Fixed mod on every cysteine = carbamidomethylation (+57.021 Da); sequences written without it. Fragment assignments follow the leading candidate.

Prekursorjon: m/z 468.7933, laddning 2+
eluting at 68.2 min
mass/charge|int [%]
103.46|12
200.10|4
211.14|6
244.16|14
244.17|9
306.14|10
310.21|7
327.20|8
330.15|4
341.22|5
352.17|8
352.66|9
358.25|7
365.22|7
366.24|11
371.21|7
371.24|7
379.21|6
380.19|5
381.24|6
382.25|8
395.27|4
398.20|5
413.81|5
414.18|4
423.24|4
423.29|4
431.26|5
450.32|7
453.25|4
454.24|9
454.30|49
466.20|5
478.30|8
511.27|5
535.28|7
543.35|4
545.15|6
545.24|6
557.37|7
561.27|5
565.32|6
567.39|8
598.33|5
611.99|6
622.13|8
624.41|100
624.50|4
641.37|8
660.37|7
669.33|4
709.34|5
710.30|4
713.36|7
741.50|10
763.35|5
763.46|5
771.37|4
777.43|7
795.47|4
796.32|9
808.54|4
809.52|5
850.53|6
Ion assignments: {"244.16": "y2", "454.30": "y4", "567.39": "y5", "624.41": "y6", "808.54": "y8", "200.10": "b3"}
Sequence: AGALGIPLPK 0.98
Mods: none
Molecular formula: C44H77N11O11
Error: -8.9 ppm
Intensity explained: 33%
Bonds covered: 6 of 9
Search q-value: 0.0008
Source protein: Large ribosomal subunit protein mL61 (mrp49, C6Y4D2)
Position in protein: 17-26
Species: Schizosaccharomyces pombe

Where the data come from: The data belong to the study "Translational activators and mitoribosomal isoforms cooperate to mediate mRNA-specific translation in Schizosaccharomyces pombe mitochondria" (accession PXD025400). Sample organism: Schizosaccharomyces pombe 927. Sample conditions: material: mitochondria; extract: anti-cMyc immunoprecipitate. Peptides were produced with trypsin as the protease. The instrument was timsTOF Pro.